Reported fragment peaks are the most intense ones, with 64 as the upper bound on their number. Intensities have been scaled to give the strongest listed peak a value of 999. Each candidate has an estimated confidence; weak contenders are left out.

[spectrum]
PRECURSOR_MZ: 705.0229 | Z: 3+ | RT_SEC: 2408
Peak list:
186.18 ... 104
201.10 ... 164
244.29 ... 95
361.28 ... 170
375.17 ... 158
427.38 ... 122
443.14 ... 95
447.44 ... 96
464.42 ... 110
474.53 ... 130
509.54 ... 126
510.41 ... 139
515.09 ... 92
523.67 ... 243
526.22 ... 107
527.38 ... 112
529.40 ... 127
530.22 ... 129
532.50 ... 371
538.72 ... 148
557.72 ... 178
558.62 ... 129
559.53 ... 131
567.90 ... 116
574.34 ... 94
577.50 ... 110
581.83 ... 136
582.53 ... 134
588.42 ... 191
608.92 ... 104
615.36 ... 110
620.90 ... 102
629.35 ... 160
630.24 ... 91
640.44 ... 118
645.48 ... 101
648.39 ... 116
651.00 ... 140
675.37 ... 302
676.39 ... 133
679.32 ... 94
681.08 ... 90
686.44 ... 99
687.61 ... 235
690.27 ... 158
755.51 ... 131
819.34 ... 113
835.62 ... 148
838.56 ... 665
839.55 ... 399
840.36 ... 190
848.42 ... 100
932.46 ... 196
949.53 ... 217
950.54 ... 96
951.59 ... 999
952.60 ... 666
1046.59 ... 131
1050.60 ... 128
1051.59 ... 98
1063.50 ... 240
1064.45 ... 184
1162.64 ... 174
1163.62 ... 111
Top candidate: ISGANTYQNNVLYSNVLDK
Posterior probability: 0.99
Not ruled out: nothing close
Chemical formula: C92H145N25O32 | Monoisotopic mass: 2112.0487 Da | Error: -0.9 ppm | Matched intensity: 55% | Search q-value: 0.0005 | Protein match: Uncharacterized protein (Ccel_0822, B8I8G7) | Position in protein: 125-143 | Protein's organism: Ruminiclostridium cellulolyticum | Precursor neutral mass: 2112.047 Da | Cleavage: one end was not made by the enzyme
Peak annotations:
201.10 → b2
244.29 → y2-H2O
375.17 → y3
443.14 → b5
474.53 → y4
526.22 → y9++ or b6-H2O
527.38 → b6-NH3
532.50 → b10++
581.83 → b11++
588.42 → y5
675.37 → y6
676.39 → y6 isotope
835.62 → b8
838.56 → y7
839.55 → y7 isotope
949.53 → b9
950.54 → b9 isotope
951.59 → y8
952.60 → y8 isotope
1050.60 → y9
1051.59 → y9 isotope
1063.50 → b10
1064.45 → b10 isotope
1162.64 → b11
1163.62 → b11 isotope

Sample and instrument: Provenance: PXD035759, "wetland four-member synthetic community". The sample: organism: Ruminiclostridium cellulolyticum + Desulfovibrio vulgaris + Methanospirillum hungatei + Methanosaeta concilii; strain: H10 + Hildenborough + JF-1 + GP6; material: cells (quad-culture cell pellet); medium: modified VM medium with 10 g/L cellulose. Protease: trypsin. Which instrument and fragmentation? LTQ Orbitrap Elite and HCD. Fragment masses are of low resolution, good to about 0.5 m/z.